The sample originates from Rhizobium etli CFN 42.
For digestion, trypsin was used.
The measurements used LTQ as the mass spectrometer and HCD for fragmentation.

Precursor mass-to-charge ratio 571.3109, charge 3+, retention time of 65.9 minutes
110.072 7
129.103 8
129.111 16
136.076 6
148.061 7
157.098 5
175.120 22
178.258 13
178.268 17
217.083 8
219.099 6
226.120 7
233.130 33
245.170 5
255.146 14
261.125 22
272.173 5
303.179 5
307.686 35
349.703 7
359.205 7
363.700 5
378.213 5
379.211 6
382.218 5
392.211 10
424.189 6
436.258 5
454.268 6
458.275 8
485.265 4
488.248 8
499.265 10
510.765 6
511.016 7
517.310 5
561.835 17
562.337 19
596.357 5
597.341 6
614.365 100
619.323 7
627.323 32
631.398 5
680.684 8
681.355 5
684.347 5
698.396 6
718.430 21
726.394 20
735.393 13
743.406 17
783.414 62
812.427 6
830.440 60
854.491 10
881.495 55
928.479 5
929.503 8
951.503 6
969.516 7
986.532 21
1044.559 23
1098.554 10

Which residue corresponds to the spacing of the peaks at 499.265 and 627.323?
Measured gap 128.058 versus residue mass 128.059: a match to glutamine (Q).

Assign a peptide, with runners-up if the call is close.
QRVDQVGVSEPTIQR, probability 99%

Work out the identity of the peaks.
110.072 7 none
129.103 8 internal VG-CO
129.111 16 none
136.076 6 none
148.061 7 none
157.098 5 internal VG
175.120 22 y1+
178.258 13 none
178.268 17 none
217.083 8 internal SE
219.099 6 none
226.120 7 none
233.130 33 none
245.170 5 none
255.146 14 none
261.125 22 none
272.173 5 none
303.179 5 y2+
307.686 35 y5++
349.703 7 none
359.205 7 none
363.700 5 b6++
378.213 5 none
379.211 6 none
382.218 5 none
392.211 10 b7++
424.189 6 none
436.258 5 none
454.268 6 none
458.275 8 none
485.265 4 b9++
488.248 8 none
499.265 10 b4+
510.765 6 none
511.016 7 none
517.310 5 y4+
561.835 17 none
562.337 19 none
596.357 5 y5-H2O+
597.341 6 y5-NH3+
614.365 100 y5+
619.323 7 none
627.323 32 b5+
631.398 5 none
680.684 8 none
681.355 5 none
684.347 5 none
698.396 6 a6+
718.430 21 none
726.394 20 b6+
735.393 13 none
743.406 17 y6+
783.414 62 b7+
812.427 6 y7-H2O+
830.440 60 y7+
854.491 10 none
881.495 55 none
928.479 5 none
929.503 8 y8+
951.503 6 b9-H2O+
969.516 7 b9+
986.532 21 y9+
1044.559 23 none
1098.554 10 b10+

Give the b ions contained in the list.
b4, b5, b6, b7, b9 and b10.